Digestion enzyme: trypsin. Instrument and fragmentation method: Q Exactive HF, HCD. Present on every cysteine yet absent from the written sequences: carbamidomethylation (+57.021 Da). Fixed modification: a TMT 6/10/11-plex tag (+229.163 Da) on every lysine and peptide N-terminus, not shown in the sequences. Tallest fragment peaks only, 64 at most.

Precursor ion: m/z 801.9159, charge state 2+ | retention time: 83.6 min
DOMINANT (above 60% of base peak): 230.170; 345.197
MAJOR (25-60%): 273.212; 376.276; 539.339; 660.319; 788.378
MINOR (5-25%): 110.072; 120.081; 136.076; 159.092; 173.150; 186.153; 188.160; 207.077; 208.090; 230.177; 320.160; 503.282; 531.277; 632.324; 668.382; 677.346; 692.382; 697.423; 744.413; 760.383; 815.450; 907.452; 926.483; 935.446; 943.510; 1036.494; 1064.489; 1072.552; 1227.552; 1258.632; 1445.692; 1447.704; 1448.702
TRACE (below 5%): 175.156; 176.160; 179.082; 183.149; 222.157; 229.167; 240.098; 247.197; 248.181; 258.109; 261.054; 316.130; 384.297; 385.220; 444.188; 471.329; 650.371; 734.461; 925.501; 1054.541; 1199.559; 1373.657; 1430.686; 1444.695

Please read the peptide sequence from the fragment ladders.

With a charge of 2+, the precursor at m/z 801.9159 amounts to 1601.817 Da as a neutral molecule.

The y series goes from the C-terminus, and its starting value is water plus a proton (19.018):
y1 376.276: +357.258 = K(+229.16)
y2 539.339: +163.063 = Y
y3 668.382: +129.043 = E
y4 815.450: +147.068 = F
y5 943.510: +128.060 = Q
y6 1072.552: +129.042 = E
y7 1258.632: +186.080 = W
Mass difference, last y ion to MH+: 344.19 = D with the terminal +229.16

We read the b series from the N-terminus, starting from a proton (1.007):
b1 345.197: +344.190 = D with the terminal +229.16
b2 531.277: +186.080 = W
b3 660.319: +129.042 = E
b4 788.378: +128.059 = Q
b5 935.446: +147.068 = F
b6 1064.489: +129.043 = E
b7 1227.552: +163.063 = Y
From the final b ion to the whole peptide (MH+ minus water): 357.26 = K(+229.16)

The matching peptide is DWEQFEYK; 1601.813 Da is its calculated mass.

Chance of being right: 99%
Fragment assignments: 120.081 [Imm-F], 136.076 [Imm-Y], 159.092 [Imm-W], 230.170 [intact tag], 240.098 [int. EQ-H2O], 258.109 [int. EQ], 316.130 [int. WE], 345.197 [b1], 376.276 [y1], 444.188 [int. WEQ], 503.282 [a2], 531.277 [b2], 539.339 [y2], 632.324 [a3], 650.371 [y3-H2O], 660.319 [b3], 668.382 [y3], 760.383 [a4], 788.378 [b4], 815.450 [y4], 907.452 [a5], 925.501 [y5-H2O], 926.483 [y5-NH3], 935.446 [b5], 943.510 [y5], 1036.494 [a6], 1054.541 [y6-H2O], 1064.489 [b6], 1072.552 [y6], 1199.559 [a7], 1227.552 [b7], 1258.632 [y7]